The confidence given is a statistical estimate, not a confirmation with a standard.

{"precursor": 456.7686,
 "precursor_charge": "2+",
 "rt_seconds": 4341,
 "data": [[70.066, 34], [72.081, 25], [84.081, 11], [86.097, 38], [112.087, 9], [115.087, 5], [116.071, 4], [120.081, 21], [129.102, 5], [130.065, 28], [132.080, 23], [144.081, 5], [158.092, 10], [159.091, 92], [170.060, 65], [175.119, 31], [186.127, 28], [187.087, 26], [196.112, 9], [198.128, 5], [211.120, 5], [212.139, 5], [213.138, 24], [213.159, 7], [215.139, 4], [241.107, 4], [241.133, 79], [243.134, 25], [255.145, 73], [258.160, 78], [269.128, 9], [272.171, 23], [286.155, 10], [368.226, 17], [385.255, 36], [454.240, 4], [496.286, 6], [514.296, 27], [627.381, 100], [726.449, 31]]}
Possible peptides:
1. WVLELPR - firm, 99%
Theoretical neutral mass: 911.5229 Da
Error: -0.3 ppm
Explained intensity: 65%
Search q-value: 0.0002
Observed mass: 911.523 Da
Order taken from the database: none
Ions assigned:
y1 175.119
y2 272.171
y3 385.255
y4 514.296
y5 627.381
y6 726.449
b2 286.155
y1-NH3 158.092
y2-NH3 255.145
y3-NH3 368.226
y4-H2O 496.286
a2 258.160
int(VL) 213.159
int(LE-CO) 215.139
int(LE) 243.134
imm. P 70.066
imm. V 72.081
imm. L/I 86.097
imm. R-NH3 112.087
imm. W 159.091

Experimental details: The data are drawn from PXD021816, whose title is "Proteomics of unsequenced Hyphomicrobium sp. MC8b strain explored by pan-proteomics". This sample is of Hyphomicrobium sp. MC8b origin. Conditions of this sample: strain: MC8b; material: cells; medium: mineral minimal medium; time: exponential phase; genome: PRJEB40967. Proteolytic enzyme: trypsin. Instrument | Q Exactive HF.